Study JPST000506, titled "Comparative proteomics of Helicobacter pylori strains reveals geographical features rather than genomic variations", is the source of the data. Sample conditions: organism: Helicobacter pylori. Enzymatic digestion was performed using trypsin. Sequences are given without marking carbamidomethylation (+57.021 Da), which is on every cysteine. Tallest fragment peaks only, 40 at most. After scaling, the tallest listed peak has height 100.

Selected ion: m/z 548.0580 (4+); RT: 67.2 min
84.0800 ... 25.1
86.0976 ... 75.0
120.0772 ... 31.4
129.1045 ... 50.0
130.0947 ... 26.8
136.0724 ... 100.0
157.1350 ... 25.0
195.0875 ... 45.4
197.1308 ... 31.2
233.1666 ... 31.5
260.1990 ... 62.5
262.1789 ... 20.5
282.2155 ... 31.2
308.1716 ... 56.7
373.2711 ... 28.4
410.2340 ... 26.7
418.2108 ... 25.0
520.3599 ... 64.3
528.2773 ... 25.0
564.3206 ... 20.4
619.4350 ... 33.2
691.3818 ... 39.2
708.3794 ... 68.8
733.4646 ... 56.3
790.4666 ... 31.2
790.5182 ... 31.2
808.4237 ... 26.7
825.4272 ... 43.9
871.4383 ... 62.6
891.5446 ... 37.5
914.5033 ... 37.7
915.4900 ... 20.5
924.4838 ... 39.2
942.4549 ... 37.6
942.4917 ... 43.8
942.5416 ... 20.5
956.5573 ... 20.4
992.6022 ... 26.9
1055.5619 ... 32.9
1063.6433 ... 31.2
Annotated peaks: 260.20 y2 | 520.36 y4 | 733.46 y6 | 790.47 y7 | 891.54 y8 | 992.60 y9 | 195.09 b2 | 308.17 b3 | 708.38 b7 | 871.44 b8 | 942.45 b9 | 1055.56 b10 | 528.28 b10++ | 129.10 y1-H2O | 418.21 int. GNVF | 84.08 imm K-NH3 | 86.10 imm L/I
Peptide call: GHLLADTYALAATTGNVFILK
Estimated confidence: firm, 99%
Mods: none
Error: +6.2 ppm
Matched intensity: 51%
Backbone bonds with an ion: 12 of 20
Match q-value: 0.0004
Measured neutral mass: 2188.203 Da
Residues whose order the peaks leave open: G1-H2, L4-T7, N16-V17, F18-I19, L20-K21